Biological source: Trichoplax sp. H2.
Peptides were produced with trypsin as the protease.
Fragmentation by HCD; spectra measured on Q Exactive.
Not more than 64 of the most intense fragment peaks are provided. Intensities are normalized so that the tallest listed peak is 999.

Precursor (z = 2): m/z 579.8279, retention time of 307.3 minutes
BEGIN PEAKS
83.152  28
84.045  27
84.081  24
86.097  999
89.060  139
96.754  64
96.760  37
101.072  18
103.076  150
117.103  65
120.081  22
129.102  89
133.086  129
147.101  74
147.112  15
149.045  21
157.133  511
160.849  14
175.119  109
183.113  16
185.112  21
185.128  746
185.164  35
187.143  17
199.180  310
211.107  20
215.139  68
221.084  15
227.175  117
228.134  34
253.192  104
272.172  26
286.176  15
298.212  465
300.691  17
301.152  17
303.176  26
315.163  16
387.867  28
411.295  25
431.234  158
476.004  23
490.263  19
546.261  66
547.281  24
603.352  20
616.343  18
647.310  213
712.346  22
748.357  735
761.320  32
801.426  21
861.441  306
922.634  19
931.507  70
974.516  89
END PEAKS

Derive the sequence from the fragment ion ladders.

With a charge of 2+, the precursor at m/z 579.8279 amounts to 1157.641 Da as a neutral molecule.

y ladder as read from the C-terminus, with water plus a proton (19.018) as the base:
y1 175.119: +156.101 = R
y2 303.176: +128.057 = Q
y3 431.234: +128.058 = Q
y4 546.261: +115.027 = D
y5 647.310: +101.049 = T
y6 748.357: +101.047 = T
y7 861.441: +113.084 = L/I
y8 974.516: +113.075 = L/I
Between the last y ion and the whole peptide (MH+): 184.13 = perhaps A + L/I (order unknown)

b ladder (N-terminus first), start = proton (1.007):
b2 185.128: +184.121 = perhaps A + L/I (order unknown)
b3 298.212: +113.084 = L/I
b4 411.295: +113.083 = L/I

Combined: [gap 184.121]LLTTDQQR. These steps give only the mass of each gap. Leu and Ile weigh the same, so both are written L.

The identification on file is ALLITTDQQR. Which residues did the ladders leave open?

The gap of 184.121 is AL, calculated 184.121.
The whole peptide comes to 1157.640 Da, against 1157.641 measured.

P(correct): 0.99
Peak identities:
* 86.097 = imm(L/I)
* 185.128 = b2
* 748.357 = y6
* 157.133 = a2
* 298.212 = b3
* 199.180 = internal-LL-CO
* 861.441 = y7
* 647.310 = y5
* 431.234 = y3
* 227.175 = internal-LL
* 175.119 = y1
* 974.516 = y8
* 215.139 = internal-IT
* 546.261 = y4
* 84.045 = imm(Q-NH3)
* 303.176 = y2
* 411.295 = b4
* 101.072 = imm(Q)
* 187.143 = internal-IT-CO